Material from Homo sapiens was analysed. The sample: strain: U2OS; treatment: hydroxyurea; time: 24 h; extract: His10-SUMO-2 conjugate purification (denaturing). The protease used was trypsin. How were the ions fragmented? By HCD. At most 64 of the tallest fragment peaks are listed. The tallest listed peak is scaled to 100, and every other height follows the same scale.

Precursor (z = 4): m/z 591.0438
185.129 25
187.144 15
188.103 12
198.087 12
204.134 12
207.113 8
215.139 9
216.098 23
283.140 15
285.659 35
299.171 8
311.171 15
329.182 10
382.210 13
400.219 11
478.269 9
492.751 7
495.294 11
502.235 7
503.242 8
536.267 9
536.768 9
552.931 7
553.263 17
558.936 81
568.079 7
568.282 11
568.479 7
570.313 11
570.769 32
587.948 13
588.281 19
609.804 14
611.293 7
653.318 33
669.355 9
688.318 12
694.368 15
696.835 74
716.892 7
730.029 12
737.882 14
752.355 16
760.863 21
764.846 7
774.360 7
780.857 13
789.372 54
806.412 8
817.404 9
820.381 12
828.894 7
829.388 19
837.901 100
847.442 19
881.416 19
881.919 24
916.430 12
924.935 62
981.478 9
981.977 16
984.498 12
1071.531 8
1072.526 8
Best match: ALNTLSSPGQSSFSHGTRNNSAK (99%)
PTMs: none | Calculated monoisotopic mass: 2360.1469 Da | Explained intensity: 75% | Neutral mass: 2360.146 Da
Fragment ions: y8 at 847.442; y9 at 984.498; y9^2 at 492.751; y10 at 1071.531; y10^2 at 536.267; y11^2 at 609.804; y12^2 at 653.318; y13^2 at 696.835; y14^2 at 760.863; y15^2 at 789.372; y16^2 at 837.901; y16^3 at 558.936; y17^2 at 881.416; y17^3 at 587.948; y18^2 at 924.935; y19^2 at 981.478; b2 at 185.129; b3 at 299.171; b4 at 400.219; y13-NH3^2 at 688.318; y14-NH3^2 at 752.355; y15-NH3^2 at 780.857; y16-H2O^2 at 828.894; y16-NH3^2 at 829.388; b4-H2O at 382.210; b5-H2O at 495.294; b7-H2O at 669.355; int TL-CO at 187.144; int NT-CO at 188.103; int NT-H2O at 198.087; int TL at 215.139; int NT at 216.098; int PGQ at 283.140; int LNT-H2O at 311.171; int LNT at 329.182; y10^2 M+1 at 536.768; y17^3 M+1 at 588.281; y17^2 M+1 at 881.919; y19^2 M+1 at 981.977; y10 M+1 at 1072.526